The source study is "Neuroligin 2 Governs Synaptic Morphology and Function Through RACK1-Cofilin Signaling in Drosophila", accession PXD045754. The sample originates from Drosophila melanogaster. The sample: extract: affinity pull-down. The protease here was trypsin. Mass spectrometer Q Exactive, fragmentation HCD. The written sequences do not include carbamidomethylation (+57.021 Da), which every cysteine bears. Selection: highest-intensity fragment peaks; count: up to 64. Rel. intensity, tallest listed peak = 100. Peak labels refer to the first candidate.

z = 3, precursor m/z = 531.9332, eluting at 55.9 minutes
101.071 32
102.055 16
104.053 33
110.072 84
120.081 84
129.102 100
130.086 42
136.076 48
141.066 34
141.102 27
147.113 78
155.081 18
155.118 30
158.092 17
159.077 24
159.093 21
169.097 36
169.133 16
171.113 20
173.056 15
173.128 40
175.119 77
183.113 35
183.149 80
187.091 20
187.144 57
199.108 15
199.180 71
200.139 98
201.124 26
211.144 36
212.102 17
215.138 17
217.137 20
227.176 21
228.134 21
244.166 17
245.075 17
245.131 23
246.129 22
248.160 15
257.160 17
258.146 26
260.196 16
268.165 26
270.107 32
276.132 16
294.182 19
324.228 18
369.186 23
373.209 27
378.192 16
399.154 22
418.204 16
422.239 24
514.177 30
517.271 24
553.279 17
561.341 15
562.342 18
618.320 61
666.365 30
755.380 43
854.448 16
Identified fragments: [(175.119, "y1"), (418.204, "y3"), (517.271, "y4"), (618.320, "y5"), (755.380, "y6"), (378.192, "y6 2+"), (854.448, "y7"), (227.176, "b2"), (324.228, "b3"), (158.092, "y1-NH3"), (369.186, "y6-H2O 2+"), (199.180, "a2"), (268.165, "LPG internal"), (270.107, "PGD internal"), (399.154, "PGDE internal"), (514.177, "PGDED internal"), (102.055, "E immonium"), (110.072, "H immonium")]
Peptide call: ILPGDEDVHTVNER
Probability correct: 99%
Elemental formula: C67H108N20O25
Theoretical neutral mass: 1592.7794 Da
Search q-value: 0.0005
Observed mass: 1592.778 Da
Order not fixed by the main ion series: G4-D7, N12-E13